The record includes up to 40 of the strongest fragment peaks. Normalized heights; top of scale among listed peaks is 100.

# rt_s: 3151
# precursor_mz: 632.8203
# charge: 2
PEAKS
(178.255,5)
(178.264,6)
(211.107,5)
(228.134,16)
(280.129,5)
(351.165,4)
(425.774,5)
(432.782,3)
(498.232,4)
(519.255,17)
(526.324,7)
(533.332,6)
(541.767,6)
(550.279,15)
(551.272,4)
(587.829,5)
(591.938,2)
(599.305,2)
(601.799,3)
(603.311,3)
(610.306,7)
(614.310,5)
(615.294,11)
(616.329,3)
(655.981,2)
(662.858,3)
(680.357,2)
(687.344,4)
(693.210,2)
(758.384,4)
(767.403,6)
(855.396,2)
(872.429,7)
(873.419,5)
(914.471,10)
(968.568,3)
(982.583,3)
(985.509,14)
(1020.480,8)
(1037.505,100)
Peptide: VQPKQDAFANF (0.99)
Modified residues: none | Error: +1.0 ppm | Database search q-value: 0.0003 | Protein: Clathrin interactor 1 (CLINT1, Q14677) | Residues: 610-620 | Precursor neutral mass: 1263.626 Da
Assigned peaks:
1037.505: y9
519.255: y9^2+
228.134: b2
550.279: b10^2+
985.509: b9
914.471: b8
1020.480: y9-17
767.403: b7
541.767: b10-17^2+
280.129: y2
211.107: b2-17
498.232: y4
351.165: y3
687.344: PKQDAF internal

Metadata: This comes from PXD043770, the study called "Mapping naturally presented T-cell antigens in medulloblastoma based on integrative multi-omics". The origin of the sample is Homo sapiens. Conditions of this sample: material: brain tumor tissue; clinical group: medulloblastoma; extract: HLA class I immunoprecipitation (W6/32). Sample preparation did not include digestion with a protease. The spectra come from Orbitrap Fusion Lumos, and fragmentation was by CID.